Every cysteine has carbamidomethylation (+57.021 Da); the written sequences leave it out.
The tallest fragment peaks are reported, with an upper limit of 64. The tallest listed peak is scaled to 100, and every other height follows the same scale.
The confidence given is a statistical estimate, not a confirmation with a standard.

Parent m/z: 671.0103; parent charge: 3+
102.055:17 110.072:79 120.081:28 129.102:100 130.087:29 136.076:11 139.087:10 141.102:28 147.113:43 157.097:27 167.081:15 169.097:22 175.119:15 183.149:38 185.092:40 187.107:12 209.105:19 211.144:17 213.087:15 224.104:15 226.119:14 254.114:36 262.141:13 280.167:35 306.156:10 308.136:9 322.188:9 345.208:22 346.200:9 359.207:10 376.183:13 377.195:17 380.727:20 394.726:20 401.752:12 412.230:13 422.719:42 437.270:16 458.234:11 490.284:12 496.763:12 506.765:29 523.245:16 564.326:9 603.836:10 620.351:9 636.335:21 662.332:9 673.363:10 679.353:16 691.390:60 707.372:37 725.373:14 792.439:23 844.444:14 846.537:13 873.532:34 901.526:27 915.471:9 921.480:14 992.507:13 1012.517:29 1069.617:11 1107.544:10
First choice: APSRPLS[Phospho]PLPAHALFNDK
Chance of being right: 99%
Formula: C88H140N25O27P
Monoisotopic mass: 2010.0088 Da
Mass error: +0.1 ppm
Matched intensity: 65%
Source protein: Probable ATP-citrate synthase subunit 1 (B14D6.310, Q8X097)
Residues: 35-52
Taxon: Neurospora crassa
Specificity: one end was not made by the enzyme
Annotated peaks: y1+ 147.113, y2+ 262.141, y3+ 376.183, y4+ 523.245, y5+ 636.335, y6+ 707.372, y7++ 422.719, y8+ 915.471, y8++ 458.234, y9+ 1012.517, y9++ 506.765, b2+ 169.097, b4+ 412.230, y1-H2O+ 129.102, y1-NH3+ 130.087, b7-H3PO4+ 691.390, b7-H3PO4++ 346.200, b8-H3PO4++ 394.726, b9-H3PO4+ 901.526, b11-H3PO4+ 1069.617, b12-H3PO4++ 603.836, a2+ 141.102, internal PS-CO 157.097, internal PS-H2O 167.081, internal PL-CO 183.149, internal PS 185.092, internal AH 209.105, internal PL 211.144, internal PAH 306.156, internal HAL 322.188, internal PAHA 377.195, immonium H 110.072, immonium F 120.081

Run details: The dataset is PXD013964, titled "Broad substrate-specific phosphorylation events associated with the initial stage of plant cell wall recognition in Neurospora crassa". Taxonomy: Neurospora crassa. Digestion: trypsin. Data acquired on Q Exactive.